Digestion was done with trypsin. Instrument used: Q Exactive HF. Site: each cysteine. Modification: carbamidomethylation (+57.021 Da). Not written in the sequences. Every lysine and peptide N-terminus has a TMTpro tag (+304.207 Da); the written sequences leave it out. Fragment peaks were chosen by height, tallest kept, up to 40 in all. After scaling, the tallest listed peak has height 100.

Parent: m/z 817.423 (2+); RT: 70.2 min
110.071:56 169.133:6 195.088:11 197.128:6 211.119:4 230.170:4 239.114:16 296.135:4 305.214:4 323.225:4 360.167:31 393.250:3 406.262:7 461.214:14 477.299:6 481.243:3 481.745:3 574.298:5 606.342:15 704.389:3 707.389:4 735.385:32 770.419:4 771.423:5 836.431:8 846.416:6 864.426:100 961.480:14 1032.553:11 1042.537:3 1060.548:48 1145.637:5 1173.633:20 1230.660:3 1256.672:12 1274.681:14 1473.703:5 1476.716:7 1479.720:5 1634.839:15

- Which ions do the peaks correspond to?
  m/z 110.071: immonium H
m/z 169.133: internal PV-CO
m/z 195.088: internal HG
m/z 197.128: internal PV
m/z 211.119: internal TH-CO
m/z 239.114: internal TH
m/z 296.135: internal THG
m/z 305.214: intact tag
m/z 360.167: y3
m/z 406.262: b1
m/z 461.214: y4
m/z 477.299: b2
m/z 574.298: y5
m/z 606.342: b3
m/z 707.389: a4
m/z 735.385: b4
m/z 770.419: y7
m/z 836.431: a5
m/z 846.416: b5-H2O
m/z 864.426: b5
m/z 961.480: b6
m/z 1032.553: a7
m/z 1042.537: b7-H2O
m/z 1060.548: b7
m/z 1145.637: a8
m/z 1173.633: b8
m/z 1256.672: b9-H2O
m/z 1274.681: b9

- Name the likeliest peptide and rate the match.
  TAEEEPVITHGF (very strong)

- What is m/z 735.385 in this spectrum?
  m/z 735.385 corresponds to b4, i.e. the first 4 residues (TAEE), charge 1+.

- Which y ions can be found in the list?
  y3, y4, y5 and y7.

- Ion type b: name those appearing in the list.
  b1, b2, b3, b4, b5, b6, b7, b8 and b9.